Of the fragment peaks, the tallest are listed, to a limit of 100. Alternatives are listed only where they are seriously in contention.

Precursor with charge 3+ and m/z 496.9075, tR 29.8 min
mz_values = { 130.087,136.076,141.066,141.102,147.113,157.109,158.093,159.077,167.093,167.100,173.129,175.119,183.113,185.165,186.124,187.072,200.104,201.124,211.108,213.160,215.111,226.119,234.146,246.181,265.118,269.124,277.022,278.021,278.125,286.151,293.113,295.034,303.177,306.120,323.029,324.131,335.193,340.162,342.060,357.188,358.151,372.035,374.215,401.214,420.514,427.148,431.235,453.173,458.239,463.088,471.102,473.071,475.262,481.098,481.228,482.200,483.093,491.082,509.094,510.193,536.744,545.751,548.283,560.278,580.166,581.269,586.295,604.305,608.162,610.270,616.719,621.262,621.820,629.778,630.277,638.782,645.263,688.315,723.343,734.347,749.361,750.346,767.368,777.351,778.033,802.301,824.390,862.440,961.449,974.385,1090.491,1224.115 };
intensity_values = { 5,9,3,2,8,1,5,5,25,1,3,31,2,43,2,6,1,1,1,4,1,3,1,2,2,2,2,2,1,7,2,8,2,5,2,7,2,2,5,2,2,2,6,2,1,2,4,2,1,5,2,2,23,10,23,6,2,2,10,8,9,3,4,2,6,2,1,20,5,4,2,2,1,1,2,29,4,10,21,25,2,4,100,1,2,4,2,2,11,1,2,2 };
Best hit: IVGEEH(cam)YETAQR
Estimated probability: 0.75
Also possible: none
Observed mass: 1487.701 Da
Assigned peaks: y1+ = 175.12, y2+ = 303.18, y3+ = 374.22, y4+ = 475.26, y5+ = 604.31, y6+ = 767.37, y7+ = 961.45, y7++ = 481.23, y8+ = 1090.49, y8++ = 545.75, y9++ = 610.27, y10++ = 638.78, y11++ = 688.32, b2+ = 213.16, y1-H2O+ = 157.11, y1-NH3+ = 158.09, y2-NH3+ = 286.15, y3-NH3+ = 357.19, y4-NH3+ = 458.24, y5-H2O+ = 586.30, y6-H2O+ = 749.36, y6-NH3+ = 750.35, y8-H2O++ = 536.74, y10-H2O++ = 629.78, a2+ = 185.17, int. GE-CO = 159.08, int. GE = 187.07, int. AQ = 200.10, int. YE-CO = 265.12, int. YE = 293.11, int. EH(cam)-H2O = 306.12, int. EH(cam) = 324.13, int. H(cam)Y = 358.15, int. EEH(cam) = 453.17, int. GEEH(cam) = 510.19, immonium Y = 136.08, y10-H2O++ iso1 = 630.28

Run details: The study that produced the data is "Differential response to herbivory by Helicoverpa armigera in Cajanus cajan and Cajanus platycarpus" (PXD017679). The sample material stems from Cajanus cajan. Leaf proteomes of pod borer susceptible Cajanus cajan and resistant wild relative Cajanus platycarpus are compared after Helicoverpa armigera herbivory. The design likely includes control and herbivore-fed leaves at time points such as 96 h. The peptides come from proteins digested with trypsin. The data come from Q Exactive HF.